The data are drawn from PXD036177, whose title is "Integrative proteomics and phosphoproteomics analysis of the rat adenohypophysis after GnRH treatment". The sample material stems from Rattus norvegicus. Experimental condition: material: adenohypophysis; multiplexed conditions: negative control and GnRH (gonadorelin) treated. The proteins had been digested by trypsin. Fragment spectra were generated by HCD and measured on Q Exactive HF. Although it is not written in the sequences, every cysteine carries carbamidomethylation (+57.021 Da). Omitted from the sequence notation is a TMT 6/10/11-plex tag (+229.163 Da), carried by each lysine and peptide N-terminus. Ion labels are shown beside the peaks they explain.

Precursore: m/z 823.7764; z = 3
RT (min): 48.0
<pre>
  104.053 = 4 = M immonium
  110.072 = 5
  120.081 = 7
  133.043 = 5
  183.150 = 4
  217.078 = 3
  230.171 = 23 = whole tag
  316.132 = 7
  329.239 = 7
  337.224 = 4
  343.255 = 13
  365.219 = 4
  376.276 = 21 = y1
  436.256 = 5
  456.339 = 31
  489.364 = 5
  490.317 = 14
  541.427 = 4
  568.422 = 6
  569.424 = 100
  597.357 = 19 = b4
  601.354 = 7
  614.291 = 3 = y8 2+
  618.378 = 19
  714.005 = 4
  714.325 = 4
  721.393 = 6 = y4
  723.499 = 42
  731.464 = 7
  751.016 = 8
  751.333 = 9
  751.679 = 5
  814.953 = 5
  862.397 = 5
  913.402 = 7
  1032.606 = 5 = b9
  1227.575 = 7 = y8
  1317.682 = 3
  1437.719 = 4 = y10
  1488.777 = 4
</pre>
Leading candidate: GNPVPGPLAPLPDYMSEEK
Reliability: 0.80
Other contenders: another sequence or form 0.20
Precursor neutral mass: 2468.307 Da